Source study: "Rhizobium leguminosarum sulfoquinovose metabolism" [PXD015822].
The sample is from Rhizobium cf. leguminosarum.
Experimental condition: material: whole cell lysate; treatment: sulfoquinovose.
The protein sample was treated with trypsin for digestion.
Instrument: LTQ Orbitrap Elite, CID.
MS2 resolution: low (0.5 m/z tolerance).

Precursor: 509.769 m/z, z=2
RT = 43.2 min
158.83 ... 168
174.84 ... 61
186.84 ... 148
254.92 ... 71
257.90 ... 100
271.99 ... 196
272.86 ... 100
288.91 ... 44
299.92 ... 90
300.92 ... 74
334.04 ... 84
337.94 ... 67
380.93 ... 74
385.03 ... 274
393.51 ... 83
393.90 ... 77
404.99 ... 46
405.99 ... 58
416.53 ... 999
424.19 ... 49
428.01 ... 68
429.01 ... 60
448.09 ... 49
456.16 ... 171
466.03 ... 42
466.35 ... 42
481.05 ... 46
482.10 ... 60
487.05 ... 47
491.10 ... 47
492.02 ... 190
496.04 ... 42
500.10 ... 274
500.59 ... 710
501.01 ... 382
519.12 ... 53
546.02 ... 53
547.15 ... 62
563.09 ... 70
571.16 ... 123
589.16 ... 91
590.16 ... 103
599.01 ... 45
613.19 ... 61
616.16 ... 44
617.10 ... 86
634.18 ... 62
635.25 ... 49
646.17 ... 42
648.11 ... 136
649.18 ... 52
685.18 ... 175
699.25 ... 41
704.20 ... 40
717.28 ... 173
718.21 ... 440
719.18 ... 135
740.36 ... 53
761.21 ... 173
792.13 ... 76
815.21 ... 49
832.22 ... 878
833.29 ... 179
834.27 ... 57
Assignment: SVFNDAPIR, near certain
Modifications: none
Calculated mass: 1017.5243 Da
Matched intensity: 48%
Cleavages seen: 5 of 8
Termini: one end was not made by the enzyme
Ion assignments:
| m/z | ion |
|---|---|
| 385.03 | y3 |
| 456.16 | y4 |
| 571.16 | y5 |
| 685.18 | y6 |
| 832.22 | y7 |
| 416.53 | y7++ |
| 186.84 | b2 |
| 334.04 | b3 |
| 448.09 | b4 |
| 563.09 | b5 |
| 634.18 | b6 |
| 815.21 | y7-NH3 |
| 546.02 | b5-NH3 |
| 616.16 | b6-H2O |
| 617.10 | b6-NH3 |
| 500.59 | p-H2O++ |
| 833.29 | y7 M+1 |